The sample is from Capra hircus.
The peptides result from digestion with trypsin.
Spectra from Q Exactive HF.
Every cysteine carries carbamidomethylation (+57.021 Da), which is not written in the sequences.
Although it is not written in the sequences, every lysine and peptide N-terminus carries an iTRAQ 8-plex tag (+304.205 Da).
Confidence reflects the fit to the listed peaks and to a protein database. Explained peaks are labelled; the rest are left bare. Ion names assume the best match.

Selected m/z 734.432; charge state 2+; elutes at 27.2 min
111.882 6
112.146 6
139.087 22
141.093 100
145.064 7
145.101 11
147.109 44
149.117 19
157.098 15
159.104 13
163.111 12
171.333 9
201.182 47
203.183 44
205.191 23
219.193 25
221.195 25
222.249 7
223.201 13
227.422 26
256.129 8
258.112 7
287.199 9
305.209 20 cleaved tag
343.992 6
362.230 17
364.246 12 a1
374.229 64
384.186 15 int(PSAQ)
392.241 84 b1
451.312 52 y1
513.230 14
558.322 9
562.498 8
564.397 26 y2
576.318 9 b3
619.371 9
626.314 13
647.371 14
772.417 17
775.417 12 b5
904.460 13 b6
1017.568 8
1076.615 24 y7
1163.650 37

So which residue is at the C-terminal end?
Lysine, i.e. K.

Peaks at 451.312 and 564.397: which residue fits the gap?
With a residue mass of 113.084, leucine or isoleucine (L/I) matches the gap of 113.085.

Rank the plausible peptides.
SPSAQELK
Estimated probability: 98%
Close rivals: n/a

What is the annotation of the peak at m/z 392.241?
The peak at m/z 392.241 is assigned to b1, which represents the first residue (S), charge 1+.

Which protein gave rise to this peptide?
E3 ubiquitin-protein ligase CHIP (STUB1, A0A452E6Z8), residues 23 to 30.

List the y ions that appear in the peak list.
y1, y2 and y7.

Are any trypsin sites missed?
Zero.